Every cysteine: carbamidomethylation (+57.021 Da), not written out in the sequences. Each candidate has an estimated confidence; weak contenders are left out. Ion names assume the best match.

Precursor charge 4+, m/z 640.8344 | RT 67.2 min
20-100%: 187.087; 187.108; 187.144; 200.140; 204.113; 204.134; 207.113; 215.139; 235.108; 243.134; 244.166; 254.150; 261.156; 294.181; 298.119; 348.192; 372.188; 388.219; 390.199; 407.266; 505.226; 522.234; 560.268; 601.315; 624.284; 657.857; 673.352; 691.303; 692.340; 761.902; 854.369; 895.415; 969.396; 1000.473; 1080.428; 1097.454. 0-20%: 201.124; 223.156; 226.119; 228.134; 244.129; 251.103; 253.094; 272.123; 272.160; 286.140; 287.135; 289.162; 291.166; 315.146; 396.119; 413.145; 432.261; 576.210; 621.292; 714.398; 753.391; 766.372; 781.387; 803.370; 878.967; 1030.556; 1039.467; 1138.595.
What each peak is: {"204.134": "y2 +GK", "291.166": "y3 +S", "388.219": "y4 +P", "560.268": "y6 +GD", "673.352": "y7 +I", "601.315": "b10 2+", "657.857": "b11 2+ +L", "714.398": "b12 2+ +I", "878.967": "b17 2+", "187.108": "y2-NH3", "272.123": "y6-NH3 2+"}
Match: FQEHGHRPIVLIGGGTGMIGDPSGK 0.90
Mods: none
Molecular formula: C112H178N34O33S
Calculated monoisotopic mass: 2559.3016 Da
Mass error: +2.7 ppm
Matched intensity: 19%
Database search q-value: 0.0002
From protein: Tyrosine--tRNA ligase (tyrS, Q99TD5)
Protein positions: 60-84

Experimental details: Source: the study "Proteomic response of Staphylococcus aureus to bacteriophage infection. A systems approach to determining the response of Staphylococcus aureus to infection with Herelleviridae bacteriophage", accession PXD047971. organism=Staphylococcus aureus. Recorded for this sample: strain: SA191REV (sequence type 239); material: cells; medium: LB. Digest: trypsin. The data come from Q Exactive HF.